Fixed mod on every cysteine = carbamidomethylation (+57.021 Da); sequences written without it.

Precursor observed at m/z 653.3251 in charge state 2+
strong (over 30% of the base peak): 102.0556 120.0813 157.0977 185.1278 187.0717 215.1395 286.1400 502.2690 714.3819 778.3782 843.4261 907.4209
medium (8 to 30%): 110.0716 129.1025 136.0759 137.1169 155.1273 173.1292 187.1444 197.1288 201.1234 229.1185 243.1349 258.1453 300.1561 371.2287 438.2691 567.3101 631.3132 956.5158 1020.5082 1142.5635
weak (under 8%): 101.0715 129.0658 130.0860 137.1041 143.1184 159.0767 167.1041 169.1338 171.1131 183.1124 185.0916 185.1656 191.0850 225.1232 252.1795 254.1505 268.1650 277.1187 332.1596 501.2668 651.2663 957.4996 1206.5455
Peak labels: y1 at 185.1278, y2 at 332.1596, y4 at 502.2690, y5 at 631.3132, y6 at 778.3782, y7 at 907.4209, y8 at 1020.5082, b2 at 157.0977, b3 at 286.1400, y2-CH4SO at 268.1650, y4-CH4SO at 438.2691, y5-CH4SO at 567.3101, y6-CH4SO at 714.3819, y7-CH4SO at 843.4261, y8-CH4SO at 956.5158, a2 at 129.1025, a3 at 258.1453, int. GL-CO at 143.1184, int. GE-CO at 159.0767, int. GL at 171.1131, int. GE at 187.0717, int. EI-CO at 215.1395, int. EI-H2O at 225.1232, int. EI at 243.1349, int. EF at 277.1187, int. GEI at 300.1561, E immonium at 102.0556, F immonium at 120.0813
Sequence: VGEIEFEGLM[Oxidation]R[Label:13C(6)15N(4)], firm, 99%
Mods: oxidation on M10 and a heavy SILAC label on R11
Chemical formula: C50[13C]6H90N10[15N]4O19S
Calculated mass: 1304.6310 Da
Precursor mass error: +3.6 ppm
Intensity explained: 76%
Protein match: Gamma-adducin (ADD3, Q9UEY8)
Neutral mass: 1304.636 Da

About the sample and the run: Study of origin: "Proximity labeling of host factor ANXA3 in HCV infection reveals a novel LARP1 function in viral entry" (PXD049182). Conditions of this sample: organism: Homo sapiens; hepatitis C virus; strain: Huh7.5; material: cell lysate streptavidin pull-down; extract: biotinylated proteins, streptavidin enrichment, in-gel trypsin digest. Digestion protease: trypsin. The instrument was Q Exactive, and the fragmentation method was HCD.